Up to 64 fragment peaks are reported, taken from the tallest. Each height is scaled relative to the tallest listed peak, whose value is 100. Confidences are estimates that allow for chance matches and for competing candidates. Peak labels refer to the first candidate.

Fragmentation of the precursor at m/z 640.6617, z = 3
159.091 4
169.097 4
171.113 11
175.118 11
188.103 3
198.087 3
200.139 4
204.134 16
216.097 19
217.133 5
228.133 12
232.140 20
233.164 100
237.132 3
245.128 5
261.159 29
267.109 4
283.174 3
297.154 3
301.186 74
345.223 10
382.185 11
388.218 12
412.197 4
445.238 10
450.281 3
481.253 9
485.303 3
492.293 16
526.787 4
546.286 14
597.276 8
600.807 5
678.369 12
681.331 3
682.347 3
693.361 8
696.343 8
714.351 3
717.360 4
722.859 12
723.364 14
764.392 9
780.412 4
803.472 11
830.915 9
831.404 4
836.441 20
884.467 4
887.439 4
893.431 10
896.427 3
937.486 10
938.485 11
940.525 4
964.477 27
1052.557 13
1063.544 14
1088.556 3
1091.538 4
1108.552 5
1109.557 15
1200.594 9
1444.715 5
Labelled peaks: none
Match: no peptide assigned
Observed mass: 1918.963 Da

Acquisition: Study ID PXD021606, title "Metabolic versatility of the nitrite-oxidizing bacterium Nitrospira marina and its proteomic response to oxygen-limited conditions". The sample was sourced from Nitrospira marina Nb-295. Sample conditions: strain: Nb-295; material: cells. The protein sample was treated with trypsin for digestion. Run on Q Exactive.